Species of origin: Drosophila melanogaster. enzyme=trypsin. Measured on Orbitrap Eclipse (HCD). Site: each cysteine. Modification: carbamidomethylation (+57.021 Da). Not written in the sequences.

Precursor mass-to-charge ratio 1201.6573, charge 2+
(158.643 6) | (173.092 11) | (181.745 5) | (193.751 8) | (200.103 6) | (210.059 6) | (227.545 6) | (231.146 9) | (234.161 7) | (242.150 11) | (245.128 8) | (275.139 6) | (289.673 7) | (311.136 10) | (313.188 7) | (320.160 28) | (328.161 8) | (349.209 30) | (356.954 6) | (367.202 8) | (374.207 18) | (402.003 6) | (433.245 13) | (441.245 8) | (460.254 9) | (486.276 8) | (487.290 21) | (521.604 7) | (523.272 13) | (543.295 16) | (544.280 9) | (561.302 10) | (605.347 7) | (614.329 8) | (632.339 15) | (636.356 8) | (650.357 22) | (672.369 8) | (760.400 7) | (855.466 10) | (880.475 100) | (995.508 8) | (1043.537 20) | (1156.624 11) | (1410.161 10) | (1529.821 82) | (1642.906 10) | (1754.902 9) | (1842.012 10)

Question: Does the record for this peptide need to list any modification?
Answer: No, none.

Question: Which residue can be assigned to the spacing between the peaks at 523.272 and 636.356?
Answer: The two peaks differ by 113.084; this matches leucine or isoleucine (L/I), residue mass 113.084.

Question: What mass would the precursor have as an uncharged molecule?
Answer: That works out to 2401.300 Da: (m/z − 1.00728) × 2.

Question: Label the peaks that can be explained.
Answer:
- y5, 523.272
- y6, 636.356
- y8, 880.475
- y9, 1043.537
- y10, 1156.624
- y13, 1529.821
- y14, 1642.906
- y16, 1842.012
- b2, 173.092
- b3, 320.160
- b4, 433.245
- b5, 561.302
- b6, 632.339
- b7, 760.400
- b5-H2O, 543.295
- b5-NH3, 544.280
- b6-H2O, 614.329
- b8-H2O, 855.466
- int QA, 200.103
- int LQ, 242.150
- int PF, 245.128
- int LQA, 313.188
- int QAQ, 328.161
- int PLY, 374.207
- int LQAQ, 441.245
- int AFLQ, 460.254
- int IPLY, 487.290
- int PLYLY, 650.357

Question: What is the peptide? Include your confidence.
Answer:
- TAFLQAQIPLYLYPFLSTTSK 0.99